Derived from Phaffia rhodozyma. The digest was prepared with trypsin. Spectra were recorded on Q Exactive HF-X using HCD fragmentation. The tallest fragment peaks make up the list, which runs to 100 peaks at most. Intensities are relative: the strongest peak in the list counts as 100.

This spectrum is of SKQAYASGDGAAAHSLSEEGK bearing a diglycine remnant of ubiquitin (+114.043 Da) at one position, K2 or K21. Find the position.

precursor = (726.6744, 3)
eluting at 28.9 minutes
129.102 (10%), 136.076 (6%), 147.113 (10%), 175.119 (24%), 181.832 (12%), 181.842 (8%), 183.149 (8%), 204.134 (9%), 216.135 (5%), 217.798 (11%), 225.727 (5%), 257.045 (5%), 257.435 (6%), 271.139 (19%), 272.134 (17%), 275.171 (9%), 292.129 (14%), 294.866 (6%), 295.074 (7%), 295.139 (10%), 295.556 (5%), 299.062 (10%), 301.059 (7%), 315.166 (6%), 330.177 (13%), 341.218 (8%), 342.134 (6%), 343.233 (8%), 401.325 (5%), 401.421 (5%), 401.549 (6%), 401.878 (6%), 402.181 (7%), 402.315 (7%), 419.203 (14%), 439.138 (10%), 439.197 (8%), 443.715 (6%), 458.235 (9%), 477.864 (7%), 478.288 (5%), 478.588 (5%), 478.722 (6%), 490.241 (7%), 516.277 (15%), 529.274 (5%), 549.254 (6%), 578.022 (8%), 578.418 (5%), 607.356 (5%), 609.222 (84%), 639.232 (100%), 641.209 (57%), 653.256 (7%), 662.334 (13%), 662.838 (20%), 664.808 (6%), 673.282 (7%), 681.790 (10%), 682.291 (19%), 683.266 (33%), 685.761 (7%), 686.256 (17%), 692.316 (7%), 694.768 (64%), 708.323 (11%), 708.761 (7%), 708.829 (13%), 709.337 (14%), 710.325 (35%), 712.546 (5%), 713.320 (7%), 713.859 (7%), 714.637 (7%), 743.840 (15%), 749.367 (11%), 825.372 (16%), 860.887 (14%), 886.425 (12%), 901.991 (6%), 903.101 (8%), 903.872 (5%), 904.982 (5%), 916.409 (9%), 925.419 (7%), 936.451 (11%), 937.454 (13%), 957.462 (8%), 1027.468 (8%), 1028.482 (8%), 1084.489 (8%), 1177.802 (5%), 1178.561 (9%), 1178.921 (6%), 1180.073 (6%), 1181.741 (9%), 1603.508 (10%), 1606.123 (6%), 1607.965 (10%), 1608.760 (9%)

Checked against y16(2+) at 743.840, y17(2+) at 825.372 and y18(2+) at 860.887: K2 fits, no fit for K21. Result: site K2, SK(gg)QAYASGDGAAAHSLSEEGK.

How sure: 0.99
Peak labels: 147.113 is y1 +K, 204.134 is y2 +G, 549.254 is y5 +SEE, 662.334 is y6 +L, 749.367 is y7 +S, 886.425 is y8 +H, 443.715 is y8(2+), 957.462 is y9 +A, 664.808 is y14(2+), 708.323 is y15(2+) +S, 743.840 is y16(2+) +A, 825.372 is y17(2+) +Y, 860.887 is y18(2+) +A, 330.177 is b2 +SK(gg), 458.235 is b3 +Q, 529.274 is b4 +A, 129.102 is y1-H2O, 315.166 is y3-H2O, 916.409 is y19-NH3(2+), 136.076 is immonium Y, 708.829 is y15(2+) 13C